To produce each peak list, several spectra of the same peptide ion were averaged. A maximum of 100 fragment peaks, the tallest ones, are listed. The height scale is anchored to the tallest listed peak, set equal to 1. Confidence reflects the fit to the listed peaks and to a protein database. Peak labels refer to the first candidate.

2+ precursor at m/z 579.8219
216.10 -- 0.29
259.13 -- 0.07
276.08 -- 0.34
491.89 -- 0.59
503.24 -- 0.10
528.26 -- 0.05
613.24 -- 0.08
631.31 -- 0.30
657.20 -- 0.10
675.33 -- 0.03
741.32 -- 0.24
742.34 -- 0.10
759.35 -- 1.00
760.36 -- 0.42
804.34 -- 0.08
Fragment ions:
mz,ion
276.08,y2
759.35,y7
657.20,b7
613.24,y6-NH3
741.32,y7-H2O
491.89,y9-H2O 2+
742.34,y7-H2O isotope
760.36,y7 isotope
Top hit: ASQLEGALLEK [90%]
Modified residues: none; Calculated monoisotopic mass: 1157.6292 Da; Bonds covered: 3 of 10; Residues whose order the peaks leave open: A1-L4, E5-A7, E10-K11

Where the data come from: Material from Zea mays was analysed. These are HCD spectra. Fragment masses are of low resolution, good to about 0.5 m/z.